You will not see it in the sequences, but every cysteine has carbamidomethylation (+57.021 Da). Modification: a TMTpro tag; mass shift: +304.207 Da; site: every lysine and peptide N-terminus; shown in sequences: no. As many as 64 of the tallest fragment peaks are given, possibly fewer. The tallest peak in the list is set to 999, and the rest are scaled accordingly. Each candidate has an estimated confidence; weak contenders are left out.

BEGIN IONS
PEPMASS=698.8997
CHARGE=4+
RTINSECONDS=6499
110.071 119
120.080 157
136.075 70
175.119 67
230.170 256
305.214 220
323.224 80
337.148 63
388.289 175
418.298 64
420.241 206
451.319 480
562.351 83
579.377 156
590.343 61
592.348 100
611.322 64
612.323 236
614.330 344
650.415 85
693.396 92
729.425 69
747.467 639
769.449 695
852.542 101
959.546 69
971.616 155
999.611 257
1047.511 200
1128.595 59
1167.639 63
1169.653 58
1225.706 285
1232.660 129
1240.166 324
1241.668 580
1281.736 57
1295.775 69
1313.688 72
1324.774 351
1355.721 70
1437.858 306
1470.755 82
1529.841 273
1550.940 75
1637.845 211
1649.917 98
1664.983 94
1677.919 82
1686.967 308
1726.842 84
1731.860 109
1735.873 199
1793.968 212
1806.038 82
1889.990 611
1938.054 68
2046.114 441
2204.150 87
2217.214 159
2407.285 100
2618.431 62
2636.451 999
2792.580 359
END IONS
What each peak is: y1 +K = 451.32, y2 +Q = 579.38, y3 +A = 650.42, y4 +P = 747.47, y7 +FPD(+21.98) = 1128.60, y9 +IN = 1355.72, y13 = 1793.97, b1 +D = 420.24, b2 +K = 852.54, b3 +F = 999.61, b5 +PE = 1225.71, b6 +V = 1324.77, b7 +I = 1437.86, b8 +I = 1550.94, b9 +N = 1664.98, b12 +FPD(+21.98) = 2046.11, y2-NH3 = 562.35, a3 = 971.62, prec = 2792.58, imm F = 120.08, cleaved tag = 305.21
Likeliest peptide: DKFPEVIINFPDPAQK + a sodium ion in place of a proton (+21.982 Da) (site open)
Match confidence: highly likely, 90%
Species: Mus musculus

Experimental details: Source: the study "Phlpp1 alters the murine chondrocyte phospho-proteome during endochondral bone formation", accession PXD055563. Sampled organism(s): Mus musculus. Sample conditions: material: chondrocytes; extract: total protein (unenriched); fraction: 12. The peptides come from proteins digested with trypsin. Source instrument: Orbitrap Fusion Lumos.